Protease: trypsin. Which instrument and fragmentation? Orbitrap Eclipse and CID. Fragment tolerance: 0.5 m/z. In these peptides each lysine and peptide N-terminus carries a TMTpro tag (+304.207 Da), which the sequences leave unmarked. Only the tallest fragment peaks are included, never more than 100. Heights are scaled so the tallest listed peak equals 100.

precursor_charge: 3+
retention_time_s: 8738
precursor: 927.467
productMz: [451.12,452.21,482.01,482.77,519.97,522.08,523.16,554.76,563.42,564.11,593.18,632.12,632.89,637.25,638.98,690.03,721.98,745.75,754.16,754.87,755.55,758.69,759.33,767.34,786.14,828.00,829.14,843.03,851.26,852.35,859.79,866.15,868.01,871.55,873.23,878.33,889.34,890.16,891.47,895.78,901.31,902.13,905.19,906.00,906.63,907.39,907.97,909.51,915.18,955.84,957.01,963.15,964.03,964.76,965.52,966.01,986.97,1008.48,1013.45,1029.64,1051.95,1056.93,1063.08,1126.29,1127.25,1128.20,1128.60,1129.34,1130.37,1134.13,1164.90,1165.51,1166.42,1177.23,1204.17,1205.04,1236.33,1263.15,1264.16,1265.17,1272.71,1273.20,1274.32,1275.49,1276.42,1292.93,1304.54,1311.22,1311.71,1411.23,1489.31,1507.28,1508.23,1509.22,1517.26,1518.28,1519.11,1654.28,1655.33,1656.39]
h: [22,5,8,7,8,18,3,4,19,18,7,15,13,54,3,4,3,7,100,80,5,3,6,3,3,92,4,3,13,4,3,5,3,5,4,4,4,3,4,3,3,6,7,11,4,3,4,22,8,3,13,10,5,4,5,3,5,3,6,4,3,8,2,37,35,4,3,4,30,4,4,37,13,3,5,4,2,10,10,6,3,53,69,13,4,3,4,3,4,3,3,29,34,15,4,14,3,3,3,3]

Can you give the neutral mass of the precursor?
2779.379 Da; that is (m/z − 1.00728) times 3.

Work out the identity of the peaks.
| m/z | ion |
|---|---|
| 451.12 | y1 |
| 452.21 | y1 iso1 |
| 482.01 | b8^2+ |
| 519.97 | b3 |
| 522.08 | y2 |
| 523.16 | y2 iso1 |
| 593.18 | y3 |
| 632.12 | y9^2+ |
| 637.25 | b10^2+ |
| 690.03 | b5 |
| 754.16 | y11^2+ |
| 828.00 | y12^2+ |
| 851.26 | y5 |
| 852.35 | y5 iso1 |
| 909.51 | y13^2+ |
| 963.15 | b8 |
| 964.03 | b8 iso1 |
| 1126.29 | b9 |
| 1165.51 | b20^2+ |
| 1273.20 | b10 |
| 1507.28 | y11 |

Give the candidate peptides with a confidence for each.
- GSALGSDAYFPM(+15.99)PDTVEEAAK (confident, 99%)